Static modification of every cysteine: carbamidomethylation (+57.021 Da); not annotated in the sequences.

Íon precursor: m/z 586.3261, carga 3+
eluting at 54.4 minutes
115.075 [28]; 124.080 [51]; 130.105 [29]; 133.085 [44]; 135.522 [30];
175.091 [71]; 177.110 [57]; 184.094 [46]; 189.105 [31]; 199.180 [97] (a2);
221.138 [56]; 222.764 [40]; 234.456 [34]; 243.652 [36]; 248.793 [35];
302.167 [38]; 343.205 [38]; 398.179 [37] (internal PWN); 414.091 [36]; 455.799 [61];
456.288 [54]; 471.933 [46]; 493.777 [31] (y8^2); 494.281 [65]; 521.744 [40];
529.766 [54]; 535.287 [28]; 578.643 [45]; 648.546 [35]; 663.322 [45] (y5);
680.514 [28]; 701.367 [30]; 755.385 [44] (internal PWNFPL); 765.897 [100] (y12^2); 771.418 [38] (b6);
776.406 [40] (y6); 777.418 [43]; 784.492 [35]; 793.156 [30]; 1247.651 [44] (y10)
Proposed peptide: IIPWNFPLLMQAWK
Probability correct: 65%
Not ruled out: -
Precursor neutral mass: 1755.956 Da

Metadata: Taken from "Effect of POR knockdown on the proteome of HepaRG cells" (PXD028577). Origin (species): Homo sapiens. Sample details: strain: HepaRG; material: differentiated HepaRG cells. Digestion was done with trypsin. Spectra from 6550 iFunnel Q-TOF LC/MS.